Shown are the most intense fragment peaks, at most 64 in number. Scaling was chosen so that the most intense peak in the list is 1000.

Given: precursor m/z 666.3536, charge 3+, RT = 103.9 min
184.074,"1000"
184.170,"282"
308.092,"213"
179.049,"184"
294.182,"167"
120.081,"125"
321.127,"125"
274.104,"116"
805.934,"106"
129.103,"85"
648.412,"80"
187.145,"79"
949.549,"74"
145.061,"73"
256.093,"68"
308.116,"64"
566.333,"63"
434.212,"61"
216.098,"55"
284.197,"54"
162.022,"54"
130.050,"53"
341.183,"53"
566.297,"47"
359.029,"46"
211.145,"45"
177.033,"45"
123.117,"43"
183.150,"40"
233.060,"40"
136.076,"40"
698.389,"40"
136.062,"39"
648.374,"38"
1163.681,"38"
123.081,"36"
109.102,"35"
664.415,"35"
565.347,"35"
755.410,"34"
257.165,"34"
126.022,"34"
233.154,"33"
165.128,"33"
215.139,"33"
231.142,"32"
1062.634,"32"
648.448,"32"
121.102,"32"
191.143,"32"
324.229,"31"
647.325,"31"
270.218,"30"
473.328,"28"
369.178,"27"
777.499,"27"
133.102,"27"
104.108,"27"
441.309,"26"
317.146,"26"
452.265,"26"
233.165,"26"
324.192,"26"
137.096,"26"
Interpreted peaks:
* 274.104 = b3+
* 805.934 = y14++
* 949.549 = y8+
* 145.061 = a2+
* 256.093 = b3-H2O+
* 136.076 = Y immonium
* 698.389 = y12++
* 1163.681 = y10+
* 664.415 = y5+
* 565.347 = y4+
* 755.410 = y13++
* 1062.634 = y9+
* 369.178 = b4-H2O+
* 777.499 = y6+
Best hit: GDTITNTMTLGDIVYKRV (99%)
Modifications: none | Monoisotopic mass: 1996.0299 Da | Precursor mass error: +4.5 ppm | Share of listed intensity explained: 16% | Bond coverage: 10 of 17 | Source protein: Fatty acid-binding protein, liver (Fabp1, P12710) | Residues: 106-123 | Residues the ladder does not order: G1-T3, T7-M8, G11-D12, Y15-V18

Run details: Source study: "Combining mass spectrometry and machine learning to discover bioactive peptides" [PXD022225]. Organism(s): Mus musculus. Recorded for this sample: material: liver; strain: C57BL/KS; genotype: Lepr db/+; health: lean control; time: age 15 weeks. Keep in mind that nobody digested this sample with a protease before measuring it. Fragmentation type: HCD.